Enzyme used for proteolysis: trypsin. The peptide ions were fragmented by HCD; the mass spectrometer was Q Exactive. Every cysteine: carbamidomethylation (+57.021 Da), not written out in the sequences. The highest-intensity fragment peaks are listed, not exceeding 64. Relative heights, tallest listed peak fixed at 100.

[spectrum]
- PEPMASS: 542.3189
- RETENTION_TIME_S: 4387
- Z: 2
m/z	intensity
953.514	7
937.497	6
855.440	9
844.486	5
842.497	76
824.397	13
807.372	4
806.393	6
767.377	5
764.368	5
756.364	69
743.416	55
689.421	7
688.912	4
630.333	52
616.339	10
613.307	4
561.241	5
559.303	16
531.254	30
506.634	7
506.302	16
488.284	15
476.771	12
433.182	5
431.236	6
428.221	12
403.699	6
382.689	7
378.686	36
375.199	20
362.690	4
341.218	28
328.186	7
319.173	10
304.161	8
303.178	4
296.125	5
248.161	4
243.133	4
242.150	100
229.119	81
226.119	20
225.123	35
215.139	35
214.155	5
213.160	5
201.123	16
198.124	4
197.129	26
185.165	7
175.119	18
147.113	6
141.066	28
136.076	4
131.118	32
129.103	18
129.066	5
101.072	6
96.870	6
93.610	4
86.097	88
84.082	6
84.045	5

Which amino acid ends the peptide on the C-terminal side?
That is arginine (R).

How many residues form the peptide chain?
Residue count: 9.

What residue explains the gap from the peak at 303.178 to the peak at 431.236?
A residue mass of 128.059, that of glutamine (Q), matches the observed gap of 128.058.

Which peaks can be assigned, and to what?
b2 242.150, imm(L/I) 86.097, y6 743.416, y5 630.333, b2-NH3 225.123, b3 341.218, y1 175.119, int VI-CO 185.165, y8-NH3 953.514, y3 431.236, imm(Q) 101.072, imm(Q-NH3) 84.045, int VI 213.160, a2 214.155, y2 303.178, y5-NH3 613.307

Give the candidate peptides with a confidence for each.
LQVIAQQQR
Probability: 99%

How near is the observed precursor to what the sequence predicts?
A theoretical m/z of 542.3171 puts the error at +3.3 ppm.

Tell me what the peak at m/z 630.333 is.
Peak at m/z 630.333, assigned y5: the last 5 residues (AQQQR), charge 1+.

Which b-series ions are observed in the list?
b2 and b3.